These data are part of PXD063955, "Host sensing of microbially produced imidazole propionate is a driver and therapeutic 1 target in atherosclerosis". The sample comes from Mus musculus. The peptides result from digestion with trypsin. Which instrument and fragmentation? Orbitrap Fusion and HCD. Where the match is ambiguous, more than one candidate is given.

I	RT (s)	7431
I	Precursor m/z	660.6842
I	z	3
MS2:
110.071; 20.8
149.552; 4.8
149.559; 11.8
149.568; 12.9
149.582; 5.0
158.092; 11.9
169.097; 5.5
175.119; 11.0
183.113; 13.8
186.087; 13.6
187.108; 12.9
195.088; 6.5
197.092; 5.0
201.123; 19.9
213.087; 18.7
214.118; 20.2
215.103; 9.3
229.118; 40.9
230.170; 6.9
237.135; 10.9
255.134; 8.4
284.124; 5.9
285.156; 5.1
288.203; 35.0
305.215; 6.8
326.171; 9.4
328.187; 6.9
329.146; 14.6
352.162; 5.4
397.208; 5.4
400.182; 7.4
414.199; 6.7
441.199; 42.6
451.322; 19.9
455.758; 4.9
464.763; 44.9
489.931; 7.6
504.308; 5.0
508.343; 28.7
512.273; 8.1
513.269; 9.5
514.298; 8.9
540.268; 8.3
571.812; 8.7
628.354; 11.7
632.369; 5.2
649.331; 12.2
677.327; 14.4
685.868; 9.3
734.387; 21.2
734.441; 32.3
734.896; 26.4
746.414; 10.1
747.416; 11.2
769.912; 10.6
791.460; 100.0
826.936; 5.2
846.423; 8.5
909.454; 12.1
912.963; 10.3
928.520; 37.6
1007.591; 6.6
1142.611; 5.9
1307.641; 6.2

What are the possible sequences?
LDVNAPDIDVHGPEGK[TMTpro], confident, 99%

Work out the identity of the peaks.
110.07 [H immonium] | 158.09 [NA-CO internal] | 169.10 [AP internal] | 186.09 [NA internal] | 187.11 [DV-CO internal] | 195.09 [HG internal] | 201.12 [a2] | 213.09 [PD internal] | 214.12 [VN internal] | 215.10 [DV internal] | 229.12 [b2] | 237.14 [VH internal] | 284.12 [APD internal] | 285.16 [VNA internal] | 305.22 [whole tag] | 326.17 [PDI internal] | 328.19 [b3] | 329.15 [DVN internal] | 352.16 [DVH internal] | 397.21 [APDI internal] | 400.18 [DVNA internal] | 441.20 [PDID internal] | 451.32 [y1] | 455.76 [y6-H2O++] | 464.76 [y6++] | 508.34 [y2] | 513.27 [b5] | 514.30 [y7++] | 540.27 [PDIDV internal] | 571.81 [y8++] | 628.35 [y9++] | 677.33 [PDIDVH internal] | 685.87 [y10++] | 734.39 [y11++] | 734.44 [y4] | 734.90 [y11++ M+1] | 769.91 [y12++] | 791.46 [y5] | 826.94 [y13++] | 928.52 [y6] | 1142.61 [y8]

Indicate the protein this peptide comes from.
AHNAK nucleoprotein (Ahnak, E9Q616), residues 2988 to 3003.

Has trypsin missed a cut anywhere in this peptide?
Zero.

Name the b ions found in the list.
b2, b3 and b5.